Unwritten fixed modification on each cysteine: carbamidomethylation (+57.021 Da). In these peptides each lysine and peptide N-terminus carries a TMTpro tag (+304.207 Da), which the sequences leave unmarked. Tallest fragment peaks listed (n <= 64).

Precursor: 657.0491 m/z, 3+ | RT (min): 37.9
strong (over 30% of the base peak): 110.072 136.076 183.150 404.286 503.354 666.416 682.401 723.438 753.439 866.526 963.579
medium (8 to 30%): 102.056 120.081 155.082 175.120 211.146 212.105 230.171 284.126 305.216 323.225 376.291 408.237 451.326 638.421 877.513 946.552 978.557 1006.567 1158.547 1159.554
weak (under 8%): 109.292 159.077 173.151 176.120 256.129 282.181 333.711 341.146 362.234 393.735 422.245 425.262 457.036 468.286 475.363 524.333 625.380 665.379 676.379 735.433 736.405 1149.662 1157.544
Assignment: VVYGPGEPLAGTVHLR
P(correct): 0.99
PTMs: only the fixed ones
Elemental formula: C84[13C]7H146N22[15N]2O24
Calculated mass: 1968.1117 Da
Error: +7.0 ppm
Matched intensity: 85%
Protein: Arrestin domain-containing protein 1 (Arrdc1, Q99KN1)
Organism: Mus musculus
Measured neutral mass: 1968.125 Da
Order not shown by the fragments: P5-G6, H14-L15
Fragment matches: immonium E at 102.056 | immonium H at 110.072 | immonium Y at 136.076 | internal GP at 155.082 | internal GT at 159.077 | y1+ at 175.120 | internal PL-CO at 183.150 | internal PL at 211.146 | internal GPG at 212.105 | internal PLA at 282.181 | internal PGE at 284.126 | whole tag at 305.216 | internal GPGE at 341.146 | a1+ at 376.291 | b1+ at 404.286 | y3-NH3+ at 408.237 | y3+ at 425.262 | a2+ at 475.363 | b2+ at 503.354 | y4+ at 524.333 | y5+ at 625.380 | a3+ at 638.421 | y6-NH3+ at 665.379 | b3+ at 666.416 | y6+ at 682.401 | b4+ at 723.438 | y7-H2O+ at 735.433 | y7+ at 753.439 | y8+ at 866.526 | b6+ at 877.513 | y9-NH3+ at 946.552 | y9+ at 963.579 | a7+ at 978.557 | b7+ at 1006.567

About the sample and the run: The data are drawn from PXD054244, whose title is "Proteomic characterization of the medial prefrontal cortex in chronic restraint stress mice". The sample under study is from Mus musculus. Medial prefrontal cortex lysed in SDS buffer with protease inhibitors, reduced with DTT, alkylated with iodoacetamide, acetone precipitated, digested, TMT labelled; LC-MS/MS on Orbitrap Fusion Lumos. Conditions of this sample: material: medial prefrontal cortex. Proteins were proteolysed with trypsin. These spectra were measured on Orbitrap Fusion Lumos.